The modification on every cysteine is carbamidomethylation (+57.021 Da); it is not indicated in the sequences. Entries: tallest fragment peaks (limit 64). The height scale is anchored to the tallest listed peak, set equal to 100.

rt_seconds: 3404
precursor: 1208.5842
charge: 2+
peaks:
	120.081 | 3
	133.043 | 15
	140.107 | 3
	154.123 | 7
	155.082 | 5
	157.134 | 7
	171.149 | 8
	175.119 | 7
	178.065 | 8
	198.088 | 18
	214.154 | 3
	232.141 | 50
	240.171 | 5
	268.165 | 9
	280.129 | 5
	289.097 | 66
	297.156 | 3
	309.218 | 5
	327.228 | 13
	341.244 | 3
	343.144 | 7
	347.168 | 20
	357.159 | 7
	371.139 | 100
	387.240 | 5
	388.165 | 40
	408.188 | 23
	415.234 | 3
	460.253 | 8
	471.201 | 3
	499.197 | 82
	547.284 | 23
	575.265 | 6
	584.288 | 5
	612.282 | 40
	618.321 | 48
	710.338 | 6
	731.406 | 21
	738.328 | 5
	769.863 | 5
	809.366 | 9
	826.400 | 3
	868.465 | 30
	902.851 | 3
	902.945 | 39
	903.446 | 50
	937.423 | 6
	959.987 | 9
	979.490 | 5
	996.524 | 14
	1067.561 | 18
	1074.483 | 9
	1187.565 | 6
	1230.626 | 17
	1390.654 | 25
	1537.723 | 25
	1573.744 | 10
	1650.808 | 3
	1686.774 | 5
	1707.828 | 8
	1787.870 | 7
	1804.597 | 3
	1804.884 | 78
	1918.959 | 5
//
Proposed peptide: [Gln->pyro-Glu]-QVCQLPGLFCYAQHIASIDGR
Conf.: 99%
Next best: none close
Elemental formula: C106H162N30O31S2 | Explained intensity: 82% | Protein: Mitochondrial carrier homolog 2 (Mtch2, Q791V5) | Species: Mus musculus | Order not shown by the fragments: Q1-C3
Peak annotations: immonium F (120.081) | immonium C(cam) (133.043) | int(PG) (155.082) | y1 (175.119) | y2 (232.141) | int(LPG) (268.165) | int(CQ) (289.097) | a3 (343.144) | y3 (347.168) | b3 (371.139) | int(VCQ) (388.165) | int(PGLF) (415.234) | y4 (460.253) | a4 (471.201) | b4 (499.197) | y5 (547.284) | int(PGLFC) (575.265) | a5 (584.288) | b5 (612.282) | y6 (618.321) | y7 (731.406) | int(PGLFCY) (738.328) | y8 (868.465) | y16 2+ (902.945) | y16 2+ 13C (903.446) | y9-NH3 (979.490) | y9 (996.524) | y10 (1067.561) | y11 (1230.626) | y12 (1390.654) | y13 (1537.723) | y14 (1650.808) | y15 (1707.828) | y16-NH3 (1787.870) | y16 (1804.884)

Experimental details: Species sampled: Mus musculus. Recorded for this sample: strain: NIH3T3; material: cell lysate; extract: biotinylated 20(S)-hydroxycholesterol probe pulldown. Proteolytic enzyme: trypsin. The fragments were produced by HCD.